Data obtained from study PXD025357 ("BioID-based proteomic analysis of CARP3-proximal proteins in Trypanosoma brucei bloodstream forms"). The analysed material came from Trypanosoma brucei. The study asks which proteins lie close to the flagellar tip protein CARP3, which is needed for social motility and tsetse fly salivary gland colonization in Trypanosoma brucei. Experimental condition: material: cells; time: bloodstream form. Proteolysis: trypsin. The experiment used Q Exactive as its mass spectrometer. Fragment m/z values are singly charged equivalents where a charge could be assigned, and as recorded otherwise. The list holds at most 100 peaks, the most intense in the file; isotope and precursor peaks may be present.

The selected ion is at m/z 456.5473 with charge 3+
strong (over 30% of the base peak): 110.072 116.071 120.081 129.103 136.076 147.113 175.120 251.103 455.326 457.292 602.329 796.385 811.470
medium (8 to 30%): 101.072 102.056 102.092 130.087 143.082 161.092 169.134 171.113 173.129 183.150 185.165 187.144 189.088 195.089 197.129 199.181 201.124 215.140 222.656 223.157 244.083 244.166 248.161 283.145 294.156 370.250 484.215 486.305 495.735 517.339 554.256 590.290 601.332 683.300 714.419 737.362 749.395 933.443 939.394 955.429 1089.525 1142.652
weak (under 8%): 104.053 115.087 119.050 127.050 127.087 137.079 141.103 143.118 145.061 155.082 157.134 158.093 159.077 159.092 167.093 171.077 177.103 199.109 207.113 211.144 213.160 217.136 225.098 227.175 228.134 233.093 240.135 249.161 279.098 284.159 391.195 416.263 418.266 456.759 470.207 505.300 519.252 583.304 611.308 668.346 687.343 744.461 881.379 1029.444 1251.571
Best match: DYVGHLEYSER
Confidence in the match: 0.99
Modified residues: none | Precursor mass error: +3.5 ppm | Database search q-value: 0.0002 | Taxon: Trypanosoma brucei | Precursor neutral mass: 1366.620 Da | Order taken from the database: D1-Y2, S9-E10
What each peak is:
- 102.056: Imm-E
- 110.072: Imm-H
- 136.076: Imm-Y
- 137.079: Imm-Y iso1
- 158.093: y1-NH3
- 175.120: y1
- 251.103: a2
- 279.098: b2
- 294.156: internal VGH
- 391.195: y3
- 495.735: y8^2+
- 554.256: y4
- 683.300: y5
- 796.385: y6
- 933.443: y7
- 1089.525: y9